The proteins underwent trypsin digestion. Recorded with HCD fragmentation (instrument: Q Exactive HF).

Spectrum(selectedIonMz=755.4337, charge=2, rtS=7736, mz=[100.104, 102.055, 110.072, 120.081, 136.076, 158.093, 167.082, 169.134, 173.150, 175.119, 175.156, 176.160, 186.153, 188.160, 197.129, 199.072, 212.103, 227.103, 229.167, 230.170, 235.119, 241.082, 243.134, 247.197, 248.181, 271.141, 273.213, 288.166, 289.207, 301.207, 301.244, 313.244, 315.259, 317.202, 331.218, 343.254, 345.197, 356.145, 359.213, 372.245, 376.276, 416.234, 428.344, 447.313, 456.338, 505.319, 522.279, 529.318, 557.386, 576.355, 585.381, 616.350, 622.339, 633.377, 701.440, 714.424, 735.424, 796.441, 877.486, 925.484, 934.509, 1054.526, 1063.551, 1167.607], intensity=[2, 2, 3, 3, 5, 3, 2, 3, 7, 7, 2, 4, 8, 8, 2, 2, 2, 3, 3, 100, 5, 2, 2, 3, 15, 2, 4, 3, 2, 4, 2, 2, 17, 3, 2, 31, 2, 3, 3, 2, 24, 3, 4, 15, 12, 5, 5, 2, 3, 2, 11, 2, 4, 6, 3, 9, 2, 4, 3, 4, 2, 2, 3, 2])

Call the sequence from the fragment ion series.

From precursor m/z 755.4337 and charge 2+, the neutral mass comes to 1508.853 Da.

y-ion ladder, read starting at the C-terminus, from H2O plus a proton (19.018):
y1 376.276: +357.258 = K(+229.16)
y2 447.313: +71.037 = A
y3 576.355: +129.042 = E
y4 633.377: +57.022 = G
y5 796.441: +163.064 = Y
y6 925.484: +129.043 = E
y7 1054.526: +129.042 = E
y8 1167.607: +113.081 = L/I
Whole peptide (MH+) minus the last y ion: 342.25 = L/I with the terminal +229.16

b series, reading in from the N-terminus, initial value a proton (1.007):
b1 343.254: +342.247 = L/I with the terminal +229.16
b2 456.338: +113.084 = L/I
b3 585.381: +129.043 = E
b4 714.424: +129.043 = E
b5 877.486: +163.062 = Y
b6 934.509: +57.023 = G
b7 1063.551: +129.042 = E
Last b ion to MH+ minus water: 428.30 = possibly A + K(+229.16)

The peptide that matches is (tmt)-LLEEYGEAK(tmt), with a calculated mass of 1508.849 Da. Caveat: nothing in these steps tells L from I.

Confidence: very strong
Explained peaks:
- 102.055: imm E
- 136.076: imm Y
- 230.170: cleaved tag
- 315.259: a1
- 343.254: b1
- 376.276: y1
- 428.344: a2
- 447.313: y2
- 456.338: b2
- 557.386: a3
- 576.355: y3
- 585.381: b3
- 616.350: y4-NH3
- 633.377: y4
- 714.424: b4
- 796.441: y5
- 877.486: b5
- 925.484: y6
- 934.509: b6
- 1054.526: y7
- 1063.551: b7
- 1167.607: y8